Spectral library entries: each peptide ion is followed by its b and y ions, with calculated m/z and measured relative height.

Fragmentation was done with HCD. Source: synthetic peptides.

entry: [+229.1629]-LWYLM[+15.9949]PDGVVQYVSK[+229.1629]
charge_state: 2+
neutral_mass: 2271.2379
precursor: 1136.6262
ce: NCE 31
mz 343.254 abund 749 <b1>
mz 376.276 abund 291 <y1>
mz 463.308 abund 666 <y2>
mz 529.334 abund 749 <b2>
mz 562.376 abund 291 <y3>
mz 660.872 abund 83 <y10++>
mz 692.397 abund 833 <b3>
mz 725.440 abund 291 <y4>
mz 805.481 abund 999 <b4>
mz 853.498 abund 291 <y5>
mz 952.516 abund 791 <b5>
mz 1051.635 abund 42 <y7>
mz 1108.656 abund 583 <y8>
mz 1164.596 abund 166 <b7>
mz 1223.683 abund 42 <y9>
mz 1320.736 abund 666 <y10>
mz 1467.771 abund 42 <y11>
END

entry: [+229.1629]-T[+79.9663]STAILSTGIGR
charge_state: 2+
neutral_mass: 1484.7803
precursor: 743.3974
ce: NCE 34
mz 175.119 abund 60 <y1>
mz 232.140 abund 20 <y2>
mz 402.246 abund 20 <y4>
mz 411.184 abund 60 <b1>
mz 503.294 abund 20 <y5>
mz 590.326 abund 60 <y6>
mz 670.301 abund 10 <b4>
mz 703.410 abund 999 <y7>
mz 783.385 abund 30 <b5>
mz 816.494 abund 40 <y8>
mz 887.531 abund 40 <y9>
mz 896.469 abund 10 <b6>
mz 988.579 abund 30 <y10>
mz 1075.611 abund 90 <y11>
END

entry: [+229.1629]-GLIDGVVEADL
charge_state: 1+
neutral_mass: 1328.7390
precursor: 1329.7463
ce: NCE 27
mz 287.192 abund 20 <b1>
mz 400.276 abund 120 <b2>
mz 513.360 abund 230 <b3>
mz 628.387 abund 999 <b4>
mz 685.408 abund 130 <b5>
mz 784.477 abund 589 <b6>
mz 883.545 abund 500 <b7>
mz 1012.588 abund 539 <b8>
mz 1083.625 abund 370 <b9>
mz 1198.652 abund 569 <b10>
END

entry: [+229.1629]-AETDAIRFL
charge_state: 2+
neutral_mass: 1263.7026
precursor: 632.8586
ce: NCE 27
mz 279.170 abund 125 <y2>
mz 301.207 abund 75 <b1>
mz 430.250 abund 125 <b2>
mz 435.271 abund 25 <y3>
mz 493.777 abund 649 <b7++>
mz 567.311 abund 250 <b8++>
mz 619.393 abund 899 <y5>
mz 646.325 abund 999 <b4>
mz 717.362 abund 150 <b5>
mz 830.446 abund 75 <b6>
mz 835.467 abund 75 <y7>
mz 964.510 abund 50 <y8>
END

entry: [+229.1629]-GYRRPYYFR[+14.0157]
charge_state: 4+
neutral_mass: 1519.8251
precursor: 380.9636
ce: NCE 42
mz 189.135 abund 999 <y1>
mz 287.192 abund 619 <b1>
mz 303.682 abund 440 <b3++>
mz 336.203 abund 729 <y2>
mz 412.221 abund 50 <y8+++>
mz 450.255 abund 370 <b2>
mz 458.245 abund 70 <y6++>
mz 499.266 abund 539 <y3>
mz 606.356 abund 160 <b3>
mz 662.330 abund 230 <y4>
mz 759.382 abund 310 <y5>
END

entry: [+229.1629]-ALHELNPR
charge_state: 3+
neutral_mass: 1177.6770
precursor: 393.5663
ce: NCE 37
mz 175.119 abund 220 <y1>
mz 272.172 abund 250 <y2>
mz 276.179 abund 210 <b3++>
mz 301.207 abund 689 <b1>
mz 340.700 abund 120 <b4++>
mz 383.204 abund 40 <y6++>
mz 386.215 abund 110 <y3>
mz 397.242 abund 20 <b5++>
mz 414.291 abund 999 <b2>
mz 454.264 abund 10 <b6++>
mz 499.299 abund 330 <y4>
mz 551.350 abund 130 <b3>
mz 628.341 abund 290 <y5>
mz 680.393 abund 30 <b4>
mz 765.400 abund 20 <y6>
END

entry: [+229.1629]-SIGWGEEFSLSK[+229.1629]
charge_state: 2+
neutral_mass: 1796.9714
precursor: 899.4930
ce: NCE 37
mz 317.202 abund 999 <b1>
mz 376.276 abund 470 <y1>
mz 430.286 abund 480 <b2>
mz 463.308 abund 609 <y2>
mz 487.308 abund 579 <b3>
mz 576.392 abund 240 <y3>
mz 663.424 abund 340 <y4>
mz 673.387 abund 230 <b4>
mz 730.409 abund 140 <b5>
mz 810.492 abund 240 <y5>
mz 859.451 abund 210 <b6>
mz 939.535 abund 130 <y6>
mz 988.494 abund 220 <b7>
mz 1068.578 abund 60 <y7>
mz 1125.599 abund 220 <y8>
mz 1135.562 abund 110 <b8>
mz 1222.594 abund 100 <b9>
mz 1311.678 abund 70 <y9>
mz 1335.678 abund 50 <b10>
mz 1368.700 abund 150 <y10>
mz 1422.710 abund 30 <b11>
mz 1481.784 abund 50 <y11>
END

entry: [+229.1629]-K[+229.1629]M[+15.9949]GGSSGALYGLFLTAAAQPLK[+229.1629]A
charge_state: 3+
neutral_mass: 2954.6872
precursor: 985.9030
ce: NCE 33
mz 329.228 abund 30 <y4++>
mz 447.313 abund 120 <y2>
mz 511.789 abund 10 <b6++>
mz 540.300 abund 10 <b7++>
mz 560.397 abund 50 <y3>
mz 575.818 abund 160 <b8++>
mz 587.428 abund 30 <b1>
mz 632.360 abund 240 <b9++>
mz 657.450 abund 999 <y4>
mz 713.892 abund 250 <b10++>
mz 742.403 abund 609 <b11++>
mz 785.508 abund 210 <y5>
mz 798.945 abund 789 <b12++>
mz 856.545 abund 330 <y6>
mz 872.479 abund 719 <b13++>
mz 927.582 abund 290 <y7>
mz 929.021 abund 300 <b14++>
mz 939.059 abund 50 <y16++>
mz 979.545 abund 180 <b15++>
mz 998.620 abund 210 <y8>
mz 1015.063 abund 60 <b16++>
mz 1050.582 abund 90 <b17++>
mz 1086.100 abund 30 <b18++>
mz 1099.667 abund 260 <y9>
mz 1150.629 abund 70 <b8>
mz 1212.751 abund 100 <y10>
mz 1263.713 abund 50 <b9>
mz 1359.820 abund 80 <y11>
mz 1426.776 abund 20 <b10>
mz 1483.798 abund 20 <b11>
mz 1596.882 abund 30 <b12>
END